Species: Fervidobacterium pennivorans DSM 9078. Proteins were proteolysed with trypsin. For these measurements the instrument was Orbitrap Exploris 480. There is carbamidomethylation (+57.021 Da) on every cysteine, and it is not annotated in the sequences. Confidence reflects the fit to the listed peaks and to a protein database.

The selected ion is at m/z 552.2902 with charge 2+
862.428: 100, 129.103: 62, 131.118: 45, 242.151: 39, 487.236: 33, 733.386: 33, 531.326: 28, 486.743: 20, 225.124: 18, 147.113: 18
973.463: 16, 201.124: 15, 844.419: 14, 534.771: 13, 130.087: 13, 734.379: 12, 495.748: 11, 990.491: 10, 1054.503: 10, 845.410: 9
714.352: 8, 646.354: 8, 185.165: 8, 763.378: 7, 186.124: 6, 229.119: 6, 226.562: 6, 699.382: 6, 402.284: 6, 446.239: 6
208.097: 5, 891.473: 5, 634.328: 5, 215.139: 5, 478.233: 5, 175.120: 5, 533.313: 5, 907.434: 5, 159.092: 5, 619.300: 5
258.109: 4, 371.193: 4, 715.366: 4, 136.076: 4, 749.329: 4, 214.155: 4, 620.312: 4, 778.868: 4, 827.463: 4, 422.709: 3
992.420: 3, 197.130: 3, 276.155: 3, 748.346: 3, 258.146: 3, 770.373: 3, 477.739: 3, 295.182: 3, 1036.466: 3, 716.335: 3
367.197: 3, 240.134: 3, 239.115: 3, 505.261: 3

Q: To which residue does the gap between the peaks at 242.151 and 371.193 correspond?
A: The residue mass of glutamate (E) is 129.043, which matches the gap of 129.042.

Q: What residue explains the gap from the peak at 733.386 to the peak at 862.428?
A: With a residue mass of 129.043, glutamate (E) matches the gap of 129.042.

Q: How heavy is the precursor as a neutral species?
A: The expression (m/z − 1.00728) × 2 evaluates to 1102.566 Da.

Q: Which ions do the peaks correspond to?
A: y1 at 147.11 | y3 at 402.28 | y4 at 531.33 | y5 at 646.35 | y6 at 733.39 | y6^2 at 367.20 | y7 at 862.43 | y8 at 990.49 | y8^2 at 495.75 | b2 at 242.15 | b3 at 371.19 | y1-18 at 129.10 | y1-17 at 130.09 | y7-18 at 844.42 | y7-17 at 845.41 | y7-18^2 at 422.71 | y8-17 at 973.46 | y8-18^2 at 486.74 | y8-17^2 at 487.24 | b2-17 at 225.12 | a2 at 214.16 | internal QE at 258.11

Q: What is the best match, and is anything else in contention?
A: LQESDERVK
Certainty: confident, 99%

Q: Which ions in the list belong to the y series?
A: y1, y3, y4, y5, y6, y7 and y8.